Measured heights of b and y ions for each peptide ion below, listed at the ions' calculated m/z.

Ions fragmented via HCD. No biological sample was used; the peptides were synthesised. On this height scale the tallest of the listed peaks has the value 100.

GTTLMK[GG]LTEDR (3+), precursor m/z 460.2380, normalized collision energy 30
159.076 <15> b2
175.119 <20> y1
260.124 <1> b3
260.622 <5> y4²⁺
290.146 <24> y2
317.164 <2> y5²⁺
373.208 <3> b4
419.188 <35> y3
438.233 <17> y6²⁺
503.753 <30> y7²⁺
504.249 <16> b5
520.236 <100> y4
560.295 <7> y8²⁺
610.819 <5> y9²⁺
633.320 <69> y5
746.387 <6> b6
875.458 <19> y6
1006.499 <18> y7

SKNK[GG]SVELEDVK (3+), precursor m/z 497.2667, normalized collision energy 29
147.113 <22> y1
216.134 <17> b2
246.181 <48> y2
286.661 <9> b4²⁺
302.171 <7> y5²⁺
330.177 <15> b3
361.208 <15> y3
379.711 <7> b6²⁺
416.227 <4> y7²⁺
444.233 <6> b7²⁺
490.251 <32> y4
572.315 <17> b4
580.812 <3> y9²⁺
603.335 <61> y5
622.810 <3> b10²⁺
659.347 <24> b5
672.344 <3> b11²⁺
732.377 <100> y6
758.416 <11> b6
831.446 <19> y7
887.458 <12> b7
918.478 <21> y8

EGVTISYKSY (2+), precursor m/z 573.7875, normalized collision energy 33
182.081 <29> y1
187.071 <68> b2
269.113 <17> y2
286.140 <18> b3
324.155 <2> y5²⁺
380.697 <1> y6²⁺
387.187 <11> b4
397.208 <64> y3
500.271 <3> b5
560.271 <25> y4
647.304 <100> y5
760.388 <35> y6
861.435 <42> y7
960.504 <3> y8
965.494 <2> b9
1017.525 <2> y9